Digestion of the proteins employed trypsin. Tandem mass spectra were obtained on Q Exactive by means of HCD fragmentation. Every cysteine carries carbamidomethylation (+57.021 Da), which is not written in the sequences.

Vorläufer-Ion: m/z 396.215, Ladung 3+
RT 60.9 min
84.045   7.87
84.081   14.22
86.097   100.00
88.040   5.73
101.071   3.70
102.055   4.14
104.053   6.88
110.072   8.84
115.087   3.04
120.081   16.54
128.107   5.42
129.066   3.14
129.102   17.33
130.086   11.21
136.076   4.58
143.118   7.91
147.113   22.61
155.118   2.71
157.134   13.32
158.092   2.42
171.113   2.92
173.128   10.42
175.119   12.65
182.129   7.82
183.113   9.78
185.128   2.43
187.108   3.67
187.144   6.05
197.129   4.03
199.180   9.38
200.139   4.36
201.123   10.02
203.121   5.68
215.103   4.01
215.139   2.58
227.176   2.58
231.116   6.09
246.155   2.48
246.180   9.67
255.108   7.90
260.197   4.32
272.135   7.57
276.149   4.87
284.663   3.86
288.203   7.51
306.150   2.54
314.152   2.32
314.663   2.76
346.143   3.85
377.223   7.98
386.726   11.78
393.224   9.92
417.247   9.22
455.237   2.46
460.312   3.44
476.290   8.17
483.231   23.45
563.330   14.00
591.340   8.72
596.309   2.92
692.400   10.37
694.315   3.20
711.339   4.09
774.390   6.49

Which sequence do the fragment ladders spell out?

The precursor ion at m/z 396.215 carries charge 3+, so its neutral mass is 1185.623 Da.

Starting from water plus a proton (19.018), the y series reads from the C-terminus:
y1 147.113: +128.095 = K
y2 246.180: +99.067 = V
y3 377.223: +131.043 = M
y4 476.290: +99.067 = V
Remaining mass between the last y ion and MH+: 710.34 = residues left unassigned

Here is the b series, read from the N-terminus and starting from a proton (1.007):
b2 272.135: +271.128 = a gap that fits D + R (order open)
b4 483.231: +211.096 = a gap that fits N + P (order open)
b5 596.309: +113.078 = L/I
b6 711.339: +115.030 = D

These singly charged ions give only part of the sequence: (271.128 Da)(211.096 Da)LDVMVK. Mass does not tell L from I, so L stands for either.

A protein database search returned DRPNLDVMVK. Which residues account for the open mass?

DR weighs 271.128, for the gap of 271.128.
PN weighs 211.096, for the gap of 211.096.
Whole peptide: calculated 1185.618 Da, measured 1185.623.

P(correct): 0.99
Ion assignments:
84.081: K-NH3 immonium
86.097: L/I immonium
88.040: a1
104.053: M immonium
129.102: y1-H2O
130.086: y1-NH3
147.113: y1
187.108: internal DV-CO
203.121: internal VM-CO
215.103: internal DV
231.116: internal VM
246.180: y2
255.108: b2-NH3
272.135: b2
346.143: internal DVM
377.223: y3
455.237: a4
476.290: y4
483.231: b4
596.309: b5
694.315: b6-NH3
711.339: b6